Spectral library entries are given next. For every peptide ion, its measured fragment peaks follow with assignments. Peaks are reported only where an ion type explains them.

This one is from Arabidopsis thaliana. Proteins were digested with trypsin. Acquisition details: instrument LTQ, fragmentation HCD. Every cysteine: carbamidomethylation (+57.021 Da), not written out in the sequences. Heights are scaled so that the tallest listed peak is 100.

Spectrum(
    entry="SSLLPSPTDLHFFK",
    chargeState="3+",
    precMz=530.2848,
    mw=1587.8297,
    mass_to_charge=[110.072,120.081,129.102,130.086,147.076,147.113,157.061,157.097,167.082,173.129,175.071,183.149,185.092,199.180,201.123,211.143,227.175,270.144,288.155,294.180,314.134,441.249,502.763,546.279,564.277,578.305,594.804,691.395,711.347,806.418,907.465,1004.518,1091.548],
    abundance=[5,20,15,8,16,15,5,52,5,9,19,7,44,14,7,5,7,100,44,12,5,9,61,13,6,10,17,9,9,9,11,41,13],
    ann=["imm. H","imm. F","y_1-H2O","y_1-NH3","a_2","y_1","b_2-H2O","internal PS-CO","internal PS-H2O","internal SL-CO","b_2","internal LP-CO","internal PS","internal LL-CO","internal SL","internal LP","internal LL","b_3-H2O","b_3","y_2","internal PTD","y_3","y_8++","y_9++","internal PTDLH","y_4","y_10++","y_5","internal PTDLHF","y_6","y_7","y_8","y_9"]
)
How sure: confident

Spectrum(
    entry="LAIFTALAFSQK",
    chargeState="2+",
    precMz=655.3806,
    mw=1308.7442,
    mass_to_charge=[120.081,129.102,147.113,157.133,185.128,298.212,362.206,509.271,693.388,764.428,865.476,1012.546],
    abundance=[100,14,15,13,22,7,9,6,7,6,11,11],
    ann=["imm. F","y_1-H2O","y_1","a_2","b_2","b_3","y_3","y_4","y_6","y_7","y_8","y_9"]
)
How sure: confident